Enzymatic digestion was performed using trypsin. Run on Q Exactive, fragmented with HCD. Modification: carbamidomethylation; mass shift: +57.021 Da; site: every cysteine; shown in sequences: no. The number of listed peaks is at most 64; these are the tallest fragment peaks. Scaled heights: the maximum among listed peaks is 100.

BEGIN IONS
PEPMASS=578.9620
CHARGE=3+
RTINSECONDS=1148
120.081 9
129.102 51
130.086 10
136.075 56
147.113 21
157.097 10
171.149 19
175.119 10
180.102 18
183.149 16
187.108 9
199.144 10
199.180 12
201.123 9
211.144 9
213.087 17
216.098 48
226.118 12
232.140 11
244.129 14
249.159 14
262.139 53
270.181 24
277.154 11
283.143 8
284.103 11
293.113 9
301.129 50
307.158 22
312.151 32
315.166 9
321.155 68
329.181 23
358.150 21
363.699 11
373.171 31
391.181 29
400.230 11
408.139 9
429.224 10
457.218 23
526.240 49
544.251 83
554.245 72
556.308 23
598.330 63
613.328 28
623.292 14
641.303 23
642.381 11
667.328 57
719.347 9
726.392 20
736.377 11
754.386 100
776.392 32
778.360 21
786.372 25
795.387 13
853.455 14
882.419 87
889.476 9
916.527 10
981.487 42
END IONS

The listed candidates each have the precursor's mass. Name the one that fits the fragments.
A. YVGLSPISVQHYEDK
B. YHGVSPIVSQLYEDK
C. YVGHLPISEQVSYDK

B, i.e. YHGVSPIVSQLYEDK. b and y ions matched in the spectrum: 5 for A, 16 for B and 3 for C.

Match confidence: 0.99
Marked peaks: y1-H2O+ = 129.102, y1-NH3+ = 130.086, imm Y = 136.075, y1+ = 147.113, GV internal = 157.097, PI-CO internal = 183.149, VS internal = 187.108, PI internal = 211.144, SQ internal = 216.098, y2-H2O+ = 244.129, LY-CO internal = 249.159, y2+ = 262.139, LY internal = 277.154, YE internal = 293.113, b2+ = 301.129, b6-H2O++ = 312.151, VSQ internal = 315.166, b6++ = 321.155, SQL internal = 329.181, b3+ = 358.150, y3-H2O+ = 373.171, y3+ = 391.181, YED internal = 408.139, a4+ = 429.224, b4+ = 457.218, b5-H2O+ = 526.240, b5+ = 544.251, y4+ = 554.245, b6-H2O+ = 623.292, b6+ = 641.303, y5+ = 667.328, a7+ = 726.392, b7-H2O+ = 736.377, b7+ = 754.386, y6-NH3+ = 778.360, b14-NH3++ = 786.372, y6+ = 795.387, b8+ = 853.455, y7+ = 882.419, y8+ = 981.487